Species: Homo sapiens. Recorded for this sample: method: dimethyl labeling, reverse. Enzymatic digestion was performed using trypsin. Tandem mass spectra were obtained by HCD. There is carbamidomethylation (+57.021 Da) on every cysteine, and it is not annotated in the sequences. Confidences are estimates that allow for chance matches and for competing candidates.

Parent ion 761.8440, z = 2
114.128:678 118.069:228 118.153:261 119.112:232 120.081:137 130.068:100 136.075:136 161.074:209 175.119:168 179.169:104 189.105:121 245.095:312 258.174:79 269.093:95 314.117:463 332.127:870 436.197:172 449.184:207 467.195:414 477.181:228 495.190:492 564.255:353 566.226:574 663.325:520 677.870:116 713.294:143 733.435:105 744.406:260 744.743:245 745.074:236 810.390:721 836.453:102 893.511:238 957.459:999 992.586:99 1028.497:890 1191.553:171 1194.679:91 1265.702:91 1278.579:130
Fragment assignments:
m/z 120.08: immonium F
m/z 136.08: immonium Y
m/z 175.12: y(1)
m/z 314.12: b(3)-H2O
m/z 332.13: b(3)
m/z 436.20: y(3)
m/z 467.20: a(4)
m/z 477.18: b(4)-H2O
m/z 495.19: b(4)
m/z 564.26: y(4)
m/z 566.23: b(5)
m/z 663.33: y(5)
m/z 713.29: b(6)
m/z 810.39: y(6)
m/z 957.46: y(7)
m/z 1028.50: y(8)
m/z 1191.55: y(9)
Proposed peptide: [Acetyl]-MSAYAFFVQTCR
How sure: favoured
Runners-up: [Acetyl]-MASYAFFVQTCR [outside chance]
These differ by one swap of neighbours.